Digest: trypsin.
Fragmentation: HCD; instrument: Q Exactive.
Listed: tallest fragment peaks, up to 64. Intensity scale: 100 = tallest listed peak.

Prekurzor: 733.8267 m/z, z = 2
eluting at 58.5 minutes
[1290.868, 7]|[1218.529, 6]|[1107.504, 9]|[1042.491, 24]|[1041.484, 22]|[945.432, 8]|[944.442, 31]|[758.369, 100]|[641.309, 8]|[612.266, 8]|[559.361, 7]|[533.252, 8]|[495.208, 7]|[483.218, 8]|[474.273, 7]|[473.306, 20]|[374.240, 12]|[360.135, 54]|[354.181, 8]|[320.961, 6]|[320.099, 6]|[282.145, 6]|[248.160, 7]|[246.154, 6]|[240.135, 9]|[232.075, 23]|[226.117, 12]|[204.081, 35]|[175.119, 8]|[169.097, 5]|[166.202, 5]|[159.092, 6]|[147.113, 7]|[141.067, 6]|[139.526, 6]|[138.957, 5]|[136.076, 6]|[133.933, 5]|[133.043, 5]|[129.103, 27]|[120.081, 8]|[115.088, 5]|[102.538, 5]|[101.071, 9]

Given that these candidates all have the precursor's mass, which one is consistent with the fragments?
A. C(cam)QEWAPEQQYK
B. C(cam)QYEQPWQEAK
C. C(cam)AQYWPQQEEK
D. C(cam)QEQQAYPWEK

The answer is C, C(cam)AQYWPQQEEK.

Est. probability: 99%
Peak identities:
mz,ion
758.369,y6
360.135,b3
204.081,a2
944.442,y7
129.103,y1-H2O
232.075,b2
226.117,int. PQ
1107.504,y8
101.071,Imm-Q
483.218,int. PQQE
533.252,y4
147.113,y1
136.076,Imm-Y
1218.529,y9-NH3
159.092,Imm-W
133.043,a1